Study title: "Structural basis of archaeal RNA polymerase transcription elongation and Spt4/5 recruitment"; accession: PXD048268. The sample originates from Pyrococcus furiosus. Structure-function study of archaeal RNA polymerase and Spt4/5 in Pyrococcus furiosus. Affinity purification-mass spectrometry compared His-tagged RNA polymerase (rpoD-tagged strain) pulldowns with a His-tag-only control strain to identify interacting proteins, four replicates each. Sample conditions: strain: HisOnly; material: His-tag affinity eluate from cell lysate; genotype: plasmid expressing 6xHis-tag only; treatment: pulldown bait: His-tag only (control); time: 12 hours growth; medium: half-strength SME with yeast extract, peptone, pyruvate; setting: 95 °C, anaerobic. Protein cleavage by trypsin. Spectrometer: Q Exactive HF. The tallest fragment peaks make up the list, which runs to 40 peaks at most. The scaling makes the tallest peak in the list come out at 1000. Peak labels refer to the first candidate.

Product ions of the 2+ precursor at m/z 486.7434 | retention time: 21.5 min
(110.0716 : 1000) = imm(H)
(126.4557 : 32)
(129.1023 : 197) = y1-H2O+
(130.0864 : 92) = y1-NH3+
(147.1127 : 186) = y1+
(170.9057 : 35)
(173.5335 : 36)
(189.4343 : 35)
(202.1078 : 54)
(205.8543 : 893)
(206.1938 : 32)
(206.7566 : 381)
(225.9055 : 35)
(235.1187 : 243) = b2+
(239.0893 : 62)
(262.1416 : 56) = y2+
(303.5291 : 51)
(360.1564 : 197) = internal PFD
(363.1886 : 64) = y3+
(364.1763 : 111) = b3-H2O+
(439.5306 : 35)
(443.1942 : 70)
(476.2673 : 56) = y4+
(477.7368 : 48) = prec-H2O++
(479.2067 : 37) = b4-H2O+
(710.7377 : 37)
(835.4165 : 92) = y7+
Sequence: HPFDITDK
ID confidence: 99%
Modified residues: none
Formula: C44H65N11O14
Matched intensity: 57%
Bonds covered: 6 of 7
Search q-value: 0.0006
Observed mass: 971.472 Da
Residues the ladder does not order: F3-D4